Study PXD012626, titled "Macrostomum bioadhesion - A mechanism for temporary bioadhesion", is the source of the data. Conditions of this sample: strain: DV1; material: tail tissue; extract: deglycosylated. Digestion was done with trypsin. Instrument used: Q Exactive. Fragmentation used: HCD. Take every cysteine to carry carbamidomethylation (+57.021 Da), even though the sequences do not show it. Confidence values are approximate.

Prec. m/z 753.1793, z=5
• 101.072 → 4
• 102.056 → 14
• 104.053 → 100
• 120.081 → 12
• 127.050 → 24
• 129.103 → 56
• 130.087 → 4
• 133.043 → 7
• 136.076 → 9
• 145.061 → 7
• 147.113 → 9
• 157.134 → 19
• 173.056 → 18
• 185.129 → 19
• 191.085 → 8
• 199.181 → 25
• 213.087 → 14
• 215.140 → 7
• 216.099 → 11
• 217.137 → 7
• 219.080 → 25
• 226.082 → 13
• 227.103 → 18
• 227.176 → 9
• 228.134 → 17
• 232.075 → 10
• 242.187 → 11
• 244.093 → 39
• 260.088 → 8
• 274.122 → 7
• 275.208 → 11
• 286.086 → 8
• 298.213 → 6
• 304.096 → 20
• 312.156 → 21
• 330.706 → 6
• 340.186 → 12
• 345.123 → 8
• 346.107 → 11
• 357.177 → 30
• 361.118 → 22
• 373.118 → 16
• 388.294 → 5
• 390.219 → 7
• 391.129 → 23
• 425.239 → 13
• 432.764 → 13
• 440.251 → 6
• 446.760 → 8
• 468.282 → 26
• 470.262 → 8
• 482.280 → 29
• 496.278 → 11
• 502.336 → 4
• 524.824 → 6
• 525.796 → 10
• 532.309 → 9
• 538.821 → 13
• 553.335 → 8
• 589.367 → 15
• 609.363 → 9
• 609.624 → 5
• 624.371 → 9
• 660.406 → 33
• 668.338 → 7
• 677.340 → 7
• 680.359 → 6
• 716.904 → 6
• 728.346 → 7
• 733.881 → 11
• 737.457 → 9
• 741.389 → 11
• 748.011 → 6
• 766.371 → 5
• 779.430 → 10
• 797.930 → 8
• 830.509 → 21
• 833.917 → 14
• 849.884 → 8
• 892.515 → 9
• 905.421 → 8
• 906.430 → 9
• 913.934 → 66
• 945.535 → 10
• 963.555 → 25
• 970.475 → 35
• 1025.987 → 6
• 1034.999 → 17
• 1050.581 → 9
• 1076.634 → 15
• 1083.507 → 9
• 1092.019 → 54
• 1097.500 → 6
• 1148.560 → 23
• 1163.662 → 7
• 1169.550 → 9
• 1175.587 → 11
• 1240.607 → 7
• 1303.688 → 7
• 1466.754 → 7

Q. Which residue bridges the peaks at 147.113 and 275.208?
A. The two peaks differ by 128.095; this matches lysine (K), residue mass 128.095.

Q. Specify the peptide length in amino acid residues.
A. It contains 34 residues.

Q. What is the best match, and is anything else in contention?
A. GDMSPELKPDVLALINEICAEYKDDDGIASNLKK [confident]

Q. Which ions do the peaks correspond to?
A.
147.113: y1
275.208: y2
388.294: y3
502.336: y4
589.367: y5
660.406: y6
330.706: y6 2+
830.509: y8
945.535: y9
1175.587: y11
1303.688: y12
833.917: y15 2+
913.934: y16 2+
609.624: y16 3+
970.475: y17 2+
1034.999: y18 2+
1092.019: y19 2+
728.346: y19 3+
173.056: b2
304.096: b3
391.129: b4
1169.550: b11
677.340: b13 2+
1466.754: b14
733.881: b14 2+
1148.560: b21 2+
129.103: y1-H2O
130.087: y1-NH3
905.421: y16-NH3 2+
1025.987: y18-H2O 2+
1083.507: y19-NH3 2+
286.086: b3-H2O
373.118: b4-H2O
668.338: b13-H2O 2+
145.061: a2
157.134: int(LA-CO)
185.129: int(LA)
191.085: int(MS-CO)
199.181: int(LI-CO)
213.087: int(PD)
216.099: int(NE-CO)
219.080: int(MS)
226.082: int(NE-H2O)
227.103: int(PE)
227.176: int(LI)
228.134: int(IN)
232.075: int(CA)
242.187: int(LK)
244.093: int(NE)
274.122: int(IC)
298.213: int(LAL)
312.156: int(PDV)
340.186: int(PEL)
357.177: int(INE)
361.118: int(CAE)
425.239: int(PDVL)
440.251: int(KPDV)
468.282: int(PELK)
470.262: int(LINE)
496.278: int(PDVLA)
609.363: int(PDVLAL)
680.359: int(PELKPD)
102.056: E immonium
104.053: M immonium
133.043: C(cam) immonium
136.076: Y immonium

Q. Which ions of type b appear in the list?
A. b2, b3, b4, b11, b13, b14 and b21.

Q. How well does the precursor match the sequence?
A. Taking 753.1781 as the calculated m/z, the error equals +1.6 ppm.